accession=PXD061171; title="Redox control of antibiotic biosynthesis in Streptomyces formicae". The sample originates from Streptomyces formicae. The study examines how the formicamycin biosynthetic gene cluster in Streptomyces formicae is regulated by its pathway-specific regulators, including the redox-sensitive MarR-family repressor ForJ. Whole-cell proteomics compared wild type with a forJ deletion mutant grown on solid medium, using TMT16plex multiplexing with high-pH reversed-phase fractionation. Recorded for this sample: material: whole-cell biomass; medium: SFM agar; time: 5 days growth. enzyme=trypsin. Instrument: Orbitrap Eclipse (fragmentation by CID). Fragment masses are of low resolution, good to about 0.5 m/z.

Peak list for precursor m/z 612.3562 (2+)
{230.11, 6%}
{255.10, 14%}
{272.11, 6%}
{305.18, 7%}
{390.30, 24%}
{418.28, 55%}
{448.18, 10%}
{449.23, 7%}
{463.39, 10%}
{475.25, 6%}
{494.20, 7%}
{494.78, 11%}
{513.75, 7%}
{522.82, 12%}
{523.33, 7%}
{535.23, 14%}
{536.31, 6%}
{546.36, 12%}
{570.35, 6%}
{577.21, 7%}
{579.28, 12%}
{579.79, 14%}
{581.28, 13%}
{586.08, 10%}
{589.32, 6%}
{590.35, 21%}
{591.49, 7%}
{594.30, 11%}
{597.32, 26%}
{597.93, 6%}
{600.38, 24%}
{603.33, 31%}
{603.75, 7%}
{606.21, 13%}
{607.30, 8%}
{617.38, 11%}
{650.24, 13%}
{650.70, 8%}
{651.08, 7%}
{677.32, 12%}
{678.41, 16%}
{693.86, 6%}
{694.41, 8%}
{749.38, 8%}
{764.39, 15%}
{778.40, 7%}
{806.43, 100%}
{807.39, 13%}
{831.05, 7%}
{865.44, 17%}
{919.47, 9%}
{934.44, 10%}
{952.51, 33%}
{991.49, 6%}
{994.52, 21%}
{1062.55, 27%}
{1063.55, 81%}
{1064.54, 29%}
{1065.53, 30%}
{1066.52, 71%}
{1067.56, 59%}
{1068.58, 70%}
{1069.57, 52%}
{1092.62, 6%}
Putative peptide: [TMTpro]-IGAAFTSPR
Probability: 99%
Modified residues: a TMTpro tag on the N-terminus | Chemical formula: C49[13C]7H91N13[15N]2O15 | Monoisotopic mass: 1222.6995 Da | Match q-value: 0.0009 | Taxon: Streptomyces formicae | Order not fixed by the main ion series: P8-R9
Annotation:
y8	806.43
b1	418.28
b7	952.51
p-18(2+)	603.33
a1	390.30
b6	865.44
y6	678.41
b5	764.39
y2-17	255.10
y8 isotope	807.39
b3	546.36
b4	617.38
b7-18	934.44
y5	607.30
y7	749.38
y2	272.11
b2	475.25
y5-18	589.32